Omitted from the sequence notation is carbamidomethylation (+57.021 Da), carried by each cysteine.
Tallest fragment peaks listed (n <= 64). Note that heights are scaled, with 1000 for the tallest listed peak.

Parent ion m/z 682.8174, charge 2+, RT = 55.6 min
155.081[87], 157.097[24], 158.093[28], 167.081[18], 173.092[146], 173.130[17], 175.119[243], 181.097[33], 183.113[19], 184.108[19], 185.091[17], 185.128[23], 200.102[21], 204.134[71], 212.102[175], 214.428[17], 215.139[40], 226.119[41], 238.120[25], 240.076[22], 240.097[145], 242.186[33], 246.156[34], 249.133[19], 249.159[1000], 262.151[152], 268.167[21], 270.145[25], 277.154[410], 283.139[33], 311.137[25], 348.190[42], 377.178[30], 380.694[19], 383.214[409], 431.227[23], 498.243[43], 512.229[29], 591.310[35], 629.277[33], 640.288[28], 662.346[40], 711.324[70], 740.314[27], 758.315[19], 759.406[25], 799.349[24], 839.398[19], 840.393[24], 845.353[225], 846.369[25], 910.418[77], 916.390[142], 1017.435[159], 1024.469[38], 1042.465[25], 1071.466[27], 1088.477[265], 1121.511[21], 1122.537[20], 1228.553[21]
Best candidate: YLATAST(fo)MDHAR (confidence 80%); or YLATAS(fo)TMDHAR (confidence 10%)
The peaks do not settle the modification site.
Protein's organism: Mus musculus; Observed mass: 1363.620 Da
Peak labels under the best match:
155.081[87] "int AT-H2O", 157.097[24] "?", 158.093[28] "y1-NH3", 167.081[18] "?", 173.092[146] "int AT", 173.130[17] "?", 175.119[243] "y1", 181.097[33] "?", 183.113[19] "?", 184.108[19] "?", 185.091[17] "?", 185.128[23] "int LA", 200.102[21] "?", 204.134[71] "?", 212.102[175] "?", 214.428[17] "?", 215.139[40] "?", 226.119[41] "?", 238.120[25] "?", 240.076[22] "?", 240.097[145] "?", 242.186[33] "?", 246.156[34] "y2", 249.133[19] "?", 249.159[1000] "a2", 262.151[152] "?", 268.167[21] "?", 270.145[25] "?", 277.154[410] "b2", 283.139[33] "?", 311.137[25] "?", 348.190[42] "b3", 377.178[30] "?", 380.694[19] "?", 383.214[409] "y3", 431.227[23] "b4-H2O", 498.243[43] "y4", 512.229[29] "?", 591.310[35] "?", 629.277[33] "y5", 640.288[28] "?", 662.346[40] "?", 711.324[70] "?", 740.314[27] "y6-H2O", 758.315[19] "y6", 759.406[25] "?", 799.349[24] "?", 839.398[19] "?", 840.393[24] "?", 845.353[225] "y7", 846.369[25] "?", 910.418[77] "?", 916.390[142] "y8", 1017.435[159] "y9", 1024.469[38] "?", 1042.465[25] "?", 1071.466[27] "y10-NH3", 1088.477[265] "y10", 1121.511[21] "?", 1122.537[20] "?", 1228.553[21] "?"

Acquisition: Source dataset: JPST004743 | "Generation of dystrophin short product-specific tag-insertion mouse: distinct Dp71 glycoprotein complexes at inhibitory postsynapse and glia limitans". Source species: Mus musculus. Enzymatic digestion was performed using trypsin. MS2 spectra: HCD, acquired on Q Exactive.